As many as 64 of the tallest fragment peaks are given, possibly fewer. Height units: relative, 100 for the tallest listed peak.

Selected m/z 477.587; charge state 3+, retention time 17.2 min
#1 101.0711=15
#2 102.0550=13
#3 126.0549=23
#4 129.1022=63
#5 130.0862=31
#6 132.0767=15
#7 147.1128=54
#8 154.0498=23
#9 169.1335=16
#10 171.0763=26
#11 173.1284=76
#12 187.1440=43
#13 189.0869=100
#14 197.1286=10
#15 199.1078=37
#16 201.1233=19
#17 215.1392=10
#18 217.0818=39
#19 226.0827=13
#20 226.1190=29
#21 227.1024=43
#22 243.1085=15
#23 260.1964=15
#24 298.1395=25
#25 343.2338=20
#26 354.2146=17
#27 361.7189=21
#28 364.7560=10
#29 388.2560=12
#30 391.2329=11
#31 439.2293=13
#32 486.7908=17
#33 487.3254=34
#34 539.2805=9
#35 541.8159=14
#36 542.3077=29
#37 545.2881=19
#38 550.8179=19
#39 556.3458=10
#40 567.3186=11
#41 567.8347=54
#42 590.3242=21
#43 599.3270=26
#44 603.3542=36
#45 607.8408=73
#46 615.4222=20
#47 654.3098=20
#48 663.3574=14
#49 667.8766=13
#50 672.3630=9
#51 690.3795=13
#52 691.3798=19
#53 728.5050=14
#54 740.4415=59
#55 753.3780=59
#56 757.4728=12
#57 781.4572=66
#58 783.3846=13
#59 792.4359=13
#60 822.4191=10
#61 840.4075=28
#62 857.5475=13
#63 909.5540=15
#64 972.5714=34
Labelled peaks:
* 147.1128 = y1
* 260.1964 = y2
* 388.2560 = y3
* 487.3254 = y4
* 615.4222 = y5
* 728.5050 = y6
* 364.7560 = y6++
* 857.5475 = y7
* 972.5714 = y8
* 486.7908 = y8++
* 550.8179 = y9++
* 607.8408 = y10++
* 672.3630 = y11++
* 217.0818 = b2
* 129.1022 = y1-H2O
* 130.0862 = y1-NH3
* 541.8159 = y9-H2O++
* 542.3077 = y9-NH3++
* 599.3270 = y10-NH3++
* 663.3574 = y11-H2O++
* 189.0869 = a2
* 101.0711 = Imm-Q
* 102.0550 = Imm-E
Peptide: SENQDELKVQIK - secure, 99%
Modified residues: none
Elemental formula: C60H103N17O23
Intensity explained: 40%
Organism: Akkermansia muciniphila
Order not fixed by the main ion series: none

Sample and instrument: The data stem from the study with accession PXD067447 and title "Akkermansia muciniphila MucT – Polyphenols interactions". The biological material was derived from Akkermansia muciniphila ATCC BAA-835. The sample: strain: MucT (ATCC BAA-835); material: cells; medium: basal medium; treatment: vehicle control; time: 12 h. Proteins were proteolysed with trypsin. Instrument: Orbitrap Exploris 480, HCD.